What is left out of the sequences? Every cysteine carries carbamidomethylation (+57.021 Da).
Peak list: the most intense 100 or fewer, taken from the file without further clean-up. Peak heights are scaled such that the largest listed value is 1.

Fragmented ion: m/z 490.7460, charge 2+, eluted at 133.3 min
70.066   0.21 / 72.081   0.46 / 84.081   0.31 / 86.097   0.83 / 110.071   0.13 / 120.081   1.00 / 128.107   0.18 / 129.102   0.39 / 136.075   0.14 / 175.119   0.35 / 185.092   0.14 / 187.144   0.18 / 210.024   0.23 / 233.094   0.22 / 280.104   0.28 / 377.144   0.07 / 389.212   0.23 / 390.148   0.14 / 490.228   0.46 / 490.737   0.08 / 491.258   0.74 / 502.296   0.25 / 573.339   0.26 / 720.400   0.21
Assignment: EMFAIVDR [firm]
Modifications: none | Calculated monoisotopic mass: 979.4797 Da | Mass error: -2.3 ppm | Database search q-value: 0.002 | From protein: dGMP, dTMP, dhydroxyCMP kinase (PP_1964, Q88LG8) | Residues: 153-160 | Organism: Pseudomonas putida | Neutral mass: 979.477 Da
Fragment ions: imm. F = 120.081, imm. L/I = 86.097, imm. V = 72.081, y1 = 175.119, y5 = 573.339, y4 = 502.296, y3 = 389.212, a2 = 233.094, y6 = 720.400, b3-H2O = 390.148

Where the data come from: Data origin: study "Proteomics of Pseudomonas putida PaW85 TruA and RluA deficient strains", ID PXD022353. Taxon: Pseudomonas putida KT2440. Sample conditions: strain: PaW85 (KT2440 isogenic); material: whole cells; genotype: rluA deletion; medium: M9 glucose + casamino acids; time: mid-log phase. The sample was digested using trypsin. The instrument in this experiment was LTQ Orbitrap XL.